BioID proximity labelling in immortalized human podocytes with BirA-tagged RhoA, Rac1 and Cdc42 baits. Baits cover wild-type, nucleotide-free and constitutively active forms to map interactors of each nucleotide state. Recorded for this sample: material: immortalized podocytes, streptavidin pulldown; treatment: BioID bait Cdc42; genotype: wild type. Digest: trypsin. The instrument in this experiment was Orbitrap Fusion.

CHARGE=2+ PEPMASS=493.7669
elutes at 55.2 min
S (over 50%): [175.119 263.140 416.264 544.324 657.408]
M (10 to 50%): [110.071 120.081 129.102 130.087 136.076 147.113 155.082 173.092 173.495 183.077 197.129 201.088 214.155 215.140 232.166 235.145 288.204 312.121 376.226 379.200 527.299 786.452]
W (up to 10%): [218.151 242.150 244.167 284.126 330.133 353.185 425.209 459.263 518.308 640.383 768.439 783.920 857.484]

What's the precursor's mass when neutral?
The value is 985.519 Da, the product of (m/z − 1.00728) and 2.

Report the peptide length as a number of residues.
Peptide length = 8 residues.

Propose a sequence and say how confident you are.
1. EAELQQLR [good, 95%]

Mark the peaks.
y1 175.119, y2 288.204, y3 416.264, y4 544.324, y5 657.408, y6 786.452, y7 857.484, b2 201.088, b3 330.133, y4-NH3 527.299, y5-NH3 640.383, y6-H2O 768.439, b2-H2O 183.077, b3-H2O 312.121, b4-H2O 425.209, a2 173.092, internal LQ-CO 214.155, internal LQ 242.150

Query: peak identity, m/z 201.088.
Identity of m/z 201.088: b2 - the first 2 residues (EA), charge 1+.

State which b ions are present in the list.
b2 and b3.

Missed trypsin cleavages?
No, none.